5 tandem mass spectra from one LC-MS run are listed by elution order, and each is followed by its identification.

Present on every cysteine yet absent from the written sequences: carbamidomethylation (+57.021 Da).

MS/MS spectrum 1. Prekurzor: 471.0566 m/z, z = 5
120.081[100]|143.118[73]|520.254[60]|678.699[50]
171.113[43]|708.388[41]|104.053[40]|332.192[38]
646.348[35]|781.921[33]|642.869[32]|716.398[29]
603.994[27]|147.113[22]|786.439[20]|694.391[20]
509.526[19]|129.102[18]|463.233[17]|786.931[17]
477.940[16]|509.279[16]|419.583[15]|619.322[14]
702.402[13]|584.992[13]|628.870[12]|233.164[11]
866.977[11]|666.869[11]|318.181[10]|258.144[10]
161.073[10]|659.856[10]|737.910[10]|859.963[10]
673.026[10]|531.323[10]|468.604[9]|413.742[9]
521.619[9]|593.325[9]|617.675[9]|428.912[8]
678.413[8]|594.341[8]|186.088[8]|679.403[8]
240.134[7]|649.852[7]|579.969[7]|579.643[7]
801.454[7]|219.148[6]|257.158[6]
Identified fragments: 147.113 y1 +K; 332.192 y3 +GQ; 463.233 y4 +M; 520.254 y5 +G; 619.322 y6 +V; 579.643 y16^3; 646.348 y18^3 +SI; 678.699 y19^3 +P; 171.113 b2 +AV; 318.181 b3 +F; 801.454 b15^2; 866.977 b16^2 +M; 129.102 y1-H2O; 257.158 y2-H2O; 258.144 y2-NH3; 143.118 a2; 186.088 internal QG; 104.053 immonium M; 120.081 immonium F
Peptide call: AVFPSIVGRPRHQGVMVGMGQK
Confidence in the match: high, 90%
Modified residues: none; Precursor error: -2.0 ppm; Order not fixed by the main ion series: A1-V2, S5-I6, V7-V15, G20-Q21

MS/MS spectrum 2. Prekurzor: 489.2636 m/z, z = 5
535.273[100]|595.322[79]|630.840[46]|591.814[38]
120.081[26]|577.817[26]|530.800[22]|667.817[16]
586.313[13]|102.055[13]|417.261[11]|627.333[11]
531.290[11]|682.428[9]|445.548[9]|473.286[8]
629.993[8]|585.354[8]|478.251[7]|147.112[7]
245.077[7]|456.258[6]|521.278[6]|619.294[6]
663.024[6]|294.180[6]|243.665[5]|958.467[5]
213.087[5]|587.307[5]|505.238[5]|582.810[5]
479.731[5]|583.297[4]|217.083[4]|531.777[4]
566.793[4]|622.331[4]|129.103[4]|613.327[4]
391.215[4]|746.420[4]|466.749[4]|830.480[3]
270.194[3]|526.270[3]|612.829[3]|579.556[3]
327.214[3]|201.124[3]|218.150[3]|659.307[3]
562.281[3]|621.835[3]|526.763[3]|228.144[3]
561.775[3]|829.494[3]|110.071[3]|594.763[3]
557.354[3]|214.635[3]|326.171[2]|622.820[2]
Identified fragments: 147.112 y1 +K; 473.286 y7^2; 530.800 y8^2 +D; 595.322 y9^2 +E; 630.840 y10^2 +A; 629.993 y15^3; 663.024 y16^3 +V; 228.144 b2 +AR; 327.214 b3 +V; 456.258 b4 +E; 478.251 b8^2; 535.273 b9^2 +N; 591.814 b10^2 +L; 627.333 b11^2 +A; 129.103 y1-H2O; 586.313 y9-H2O^2; 621.835 y10-H2O^2; 622.331 y10-NH3^2; 526.270 b9-H2O^2; 526.763 b9-NH3^2; 582.810 b10-H2O^2; 583.297 b10-NH3^2; 217.083 internal ED-CO; 245.077 internal ED; 270.194 internal RL; 102.055 immonium E
Peptide call: ARVEVERDNLAEDIMRLREK
Confidence in the match: very high, 99%
Modified residues: none; Precursor error: +0.3 ppm; Order not fixed by the main ion series: A1-R2, E6-D8, I14-E19

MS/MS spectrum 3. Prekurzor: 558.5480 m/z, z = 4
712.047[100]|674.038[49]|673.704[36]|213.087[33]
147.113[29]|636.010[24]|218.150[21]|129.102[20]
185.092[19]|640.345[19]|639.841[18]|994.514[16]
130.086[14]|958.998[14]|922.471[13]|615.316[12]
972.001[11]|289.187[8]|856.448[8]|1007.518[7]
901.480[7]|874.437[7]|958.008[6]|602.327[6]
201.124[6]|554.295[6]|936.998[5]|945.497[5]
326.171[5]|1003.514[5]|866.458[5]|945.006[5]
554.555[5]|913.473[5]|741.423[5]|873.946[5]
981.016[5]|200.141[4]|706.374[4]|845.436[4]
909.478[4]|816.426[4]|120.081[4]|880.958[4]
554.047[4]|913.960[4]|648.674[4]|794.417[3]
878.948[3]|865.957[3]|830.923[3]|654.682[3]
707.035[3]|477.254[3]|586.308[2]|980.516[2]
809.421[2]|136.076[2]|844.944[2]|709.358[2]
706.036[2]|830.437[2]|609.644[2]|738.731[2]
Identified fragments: 147.113 y1 +K; 218.150 y2 +A; 289.187 y3 +A; 639.841 y11^2; 602.327 y16^3; 636.010 y17^3 +T; 673.704 y18^3 +L; 712.047 y19^3 +D; 213.087 b2 +PD; 326.171 b3 +L; 477.254 b9^2; 878.948 b15^2; 586.308 b15^3; 922.471 b16^2 +S; 615.316 b16^3; 972.001 b17^2 +V; 1007.518 b18^2 +A; 129.102 y1-H2O; 130.086 y1-NH3; 200.141 y2-H2O; 201.124 y2-NH3; 913.960 b16-NH3^2; 185.092 a2; 554.047 precursor-H2O^4; 554.295 precursor-NH3^4; 136.076 immonium Y; 640.345 y11^2 iso1; 674.038 y18^3 iso1
Peptide call: PDLTAALRDVRQQYESVAAK
Confidence in the match: very high, 99%
Modified residues: none; Precursor error: -3.4 ppm; Order not fixed by the main ion series: A5-D9, V10-E15

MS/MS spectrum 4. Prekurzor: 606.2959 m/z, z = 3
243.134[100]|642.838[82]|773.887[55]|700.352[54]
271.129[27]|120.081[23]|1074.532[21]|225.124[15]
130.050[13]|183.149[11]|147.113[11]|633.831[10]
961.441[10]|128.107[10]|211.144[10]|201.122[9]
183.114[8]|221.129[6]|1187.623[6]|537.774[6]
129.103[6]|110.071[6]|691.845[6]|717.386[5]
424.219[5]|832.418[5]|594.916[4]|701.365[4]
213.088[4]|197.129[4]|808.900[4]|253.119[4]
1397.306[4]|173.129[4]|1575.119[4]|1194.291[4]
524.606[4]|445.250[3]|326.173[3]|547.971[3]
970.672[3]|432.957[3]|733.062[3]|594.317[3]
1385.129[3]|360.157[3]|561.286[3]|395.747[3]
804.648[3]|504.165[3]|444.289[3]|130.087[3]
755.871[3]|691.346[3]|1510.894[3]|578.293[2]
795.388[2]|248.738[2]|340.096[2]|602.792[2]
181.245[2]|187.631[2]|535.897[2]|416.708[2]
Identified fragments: 147.113 y1 +K; 424.219 y4 +GGY; 561.286 y5 +H; 717.386 y6 +R; 832.418 y7 +D; 416.708 y7^2; 961.441 y8 +E; 1074.532 y9 +I; 537.774 y9^2; 1187.623 y10 +I; 594.317 y10^2; 642.838 y11^2 +P; 700.352 y12^2 +D; 773.887 y13^2 +F; 271.129 b2 +(+42.01)-DL; 129.103 y1-H2O; 130.087 y1-NH3; 633.831 y11-H2O^2; 691.346 y12-H2O^2; 691.845 y12-NH3^2; 253.119 b2-H2O; 130.050 a1; 243.134 a2; 183.149 internal PI-CO; 211.144 internal PI; 213.088 internal DP; 326.173 internal DPI; 360.157 internal FDP; 110.071 immonium H; 120.081 immonium F
Peptide call: (+42.01)-DLFDPIIEDRHGGYK
Confidence in the match: very high, 99%
Modified residues: acetylation on the N-terminus; Precursor error: -7.3 ppm; Order not fixed by the main ion series: D1-L2, G12-Y14

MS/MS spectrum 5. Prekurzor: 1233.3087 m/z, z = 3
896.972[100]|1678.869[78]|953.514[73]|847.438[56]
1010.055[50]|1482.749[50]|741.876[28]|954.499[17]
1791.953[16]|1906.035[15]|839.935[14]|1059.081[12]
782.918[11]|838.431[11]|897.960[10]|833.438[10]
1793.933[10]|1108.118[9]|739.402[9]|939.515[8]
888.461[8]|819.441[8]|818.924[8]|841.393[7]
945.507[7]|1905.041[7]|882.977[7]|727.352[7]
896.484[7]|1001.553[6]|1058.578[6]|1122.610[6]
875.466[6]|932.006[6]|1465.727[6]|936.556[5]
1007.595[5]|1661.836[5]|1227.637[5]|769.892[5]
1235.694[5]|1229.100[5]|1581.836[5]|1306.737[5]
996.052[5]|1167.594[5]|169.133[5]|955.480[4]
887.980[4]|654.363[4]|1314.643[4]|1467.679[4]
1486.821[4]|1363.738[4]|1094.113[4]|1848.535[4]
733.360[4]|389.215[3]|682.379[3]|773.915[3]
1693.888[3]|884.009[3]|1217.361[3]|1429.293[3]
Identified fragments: 389.215 y4; 727.352 y8; 841.393 y9 +N; 1167.594 y12 +NVI; 1314.643 y13 +F; 1482.749 y15 +PA; 741.876 y15^2; 1581.836 y16 +V; 1678.869 y17 +P; 839.935 y17^2; 1791.953 y18 +L; 896.484 y18^2; 1905.041 y19 +I; 1122.610 b10; 1235.694 b11 +L; 1306.737 b12 +A; 1363.738 b13 +G; 682.379 b13^2; 739.402 b14^2 +N; 782.918 b15^2 +S; 1693.888 b16 +E; 847.438 b16^2; 896.972 b17^2 +V; 1906.035 b18 +I; 953.514 b18^2; 1010.055 b19^2 +L; 1058.578 b20^2 +P; 1108.118 b21^2 +V; 1465.727 y15-NH3; 733.360 y15-NH3^2; 1661.836 y17-NH3; 773.915 b15-H2O^2; 838.431 b16-H2O^2; 888.461 b17-NH3^2; 1001.553 b19-NH3^2; 1059.081 b20^2 iso1
Peptide call: GVPLYRHIADLAGNSEVILPVPAFNVINGGSHAGNK selected as M+1
Confidence in the match: high, 90%
Modified residues: none; Order not fixed by the main ion series: G1-D10, P22-A23, N25-I27, G29-H32, A33-K36

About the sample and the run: Sample from Homo sapiens. Cleaved with trypsin. Ions fragmented via HCD.